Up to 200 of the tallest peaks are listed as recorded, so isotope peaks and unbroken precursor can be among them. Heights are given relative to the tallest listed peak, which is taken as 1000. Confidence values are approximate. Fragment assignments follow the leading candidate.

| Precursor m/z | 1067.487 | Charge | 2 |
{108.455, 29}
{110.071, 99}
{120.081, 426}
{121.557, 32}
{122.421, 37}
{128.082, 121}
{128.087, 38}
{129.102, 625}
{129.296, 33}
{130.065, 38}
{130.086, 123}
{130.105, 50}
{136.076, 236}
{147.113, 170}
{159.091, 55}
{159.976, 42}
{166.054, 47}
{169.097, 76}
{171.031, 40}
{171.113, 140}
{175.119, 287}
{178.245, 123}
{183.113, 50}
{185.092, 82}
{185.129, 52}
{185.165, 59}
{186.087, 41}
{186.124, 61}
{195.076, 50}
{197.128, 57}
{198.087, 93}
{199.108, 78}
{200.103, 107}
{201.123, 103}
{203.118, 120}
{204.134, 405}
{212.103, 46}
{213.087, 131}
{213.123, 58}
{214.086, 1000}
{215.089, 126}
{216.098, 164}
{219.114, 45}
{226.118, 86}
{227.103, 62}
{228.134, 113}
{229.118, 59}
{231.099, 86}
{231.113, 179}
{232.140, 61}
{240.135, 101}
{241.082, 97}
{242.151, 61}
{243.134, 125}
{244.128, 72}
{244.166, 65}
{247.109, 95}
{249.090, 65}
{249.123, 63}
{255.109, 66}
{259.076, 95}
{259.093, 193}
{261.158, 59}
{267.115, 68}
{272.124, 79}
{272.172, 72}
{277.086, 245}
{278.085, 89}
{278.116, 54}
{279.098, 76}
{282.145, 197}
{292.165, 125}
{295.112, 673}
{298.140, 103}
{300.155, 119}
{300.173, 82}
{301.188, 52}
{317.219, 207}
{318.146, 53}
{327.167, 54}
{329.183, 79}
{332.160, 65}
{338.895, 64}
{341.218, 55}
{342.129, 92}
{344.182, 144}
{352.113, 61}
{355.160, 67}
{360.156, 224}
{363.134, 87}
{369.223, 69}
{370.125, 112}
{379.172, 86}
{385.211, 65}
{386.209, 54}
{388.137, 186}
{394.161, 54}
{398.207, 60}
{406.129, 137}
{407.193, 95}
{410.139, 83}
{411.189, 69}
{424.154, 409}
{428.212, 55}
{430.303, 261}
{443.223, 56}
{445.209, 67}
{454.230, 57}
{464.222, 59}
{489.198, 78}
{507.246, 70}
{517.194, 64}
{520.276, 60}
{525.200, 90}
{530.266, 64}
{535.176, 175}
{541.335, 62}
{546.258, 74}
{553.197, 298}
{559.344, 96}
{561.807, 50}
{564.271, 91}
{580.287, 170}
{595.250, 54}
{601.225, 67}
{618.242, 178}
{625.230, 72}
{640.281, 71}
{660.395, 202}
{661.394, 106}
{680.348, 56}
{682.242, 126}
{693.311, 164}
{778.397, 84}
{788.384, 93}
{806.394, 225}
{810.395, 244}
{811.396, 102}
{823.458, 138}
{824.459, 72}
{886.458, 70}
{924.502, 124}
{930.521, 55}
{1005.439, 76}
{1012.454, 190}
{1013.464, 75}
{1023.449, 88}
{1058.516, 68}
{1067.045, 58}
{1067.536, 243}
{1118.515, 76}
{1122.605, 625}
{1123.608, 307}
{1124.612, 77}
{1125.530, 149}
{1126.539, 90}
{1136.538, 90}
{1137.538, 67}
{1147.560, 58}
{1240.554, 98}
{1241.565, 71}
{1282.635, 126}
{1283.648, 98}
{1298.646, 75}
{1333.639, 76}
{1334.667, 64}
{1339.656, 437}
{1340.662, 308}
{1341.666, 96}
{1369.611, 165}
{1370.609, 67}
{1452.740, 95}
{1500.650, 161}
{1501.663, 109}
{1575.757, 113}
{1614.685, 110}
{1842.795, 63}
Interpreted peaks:
mz,ion
120.081,imm. F
136.076,imm. Y
175.119,y1
292.165,b2
407.193,b3
520.276,b4
580.287,y5
810.395,y7
811.396,y7 iso1
1012.454,y9
1013.464,y9 iso1
1125.530,y10
1126.539,y10 iso1
1240.554,y11
1241.565,y11 iso1
1369.611,y12
1370.609,y12 iso1
1500.650,y13
1501.663,y13 iso1
1614.685,y14
1842.795,y16
Best candidate: YKDLNMEDISDMVGFSNR (0.99)
Chemical formula: C90H140N24O32S2 | Calculated monoisotopic mass: 2132.9507 Da | Share of listed intensity explained: 15% | Backbone bonds with an ion: 11 of 17 | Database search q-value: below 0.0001

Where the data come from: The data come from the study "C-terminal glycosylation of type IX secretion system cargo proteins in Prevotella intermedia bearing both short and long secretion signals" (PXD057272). Species sampled: Prevotella intermedia ATCC 25611 = DSM 20706. The sample: strain: ATCC 25611; medium: brain-heart infusion and tryptic soy broth with hemin, vitamin K and cysteine; time: 24 h growth. Enzyme: trypsin. The measurements were made on Orbitrap Fusion Lumos.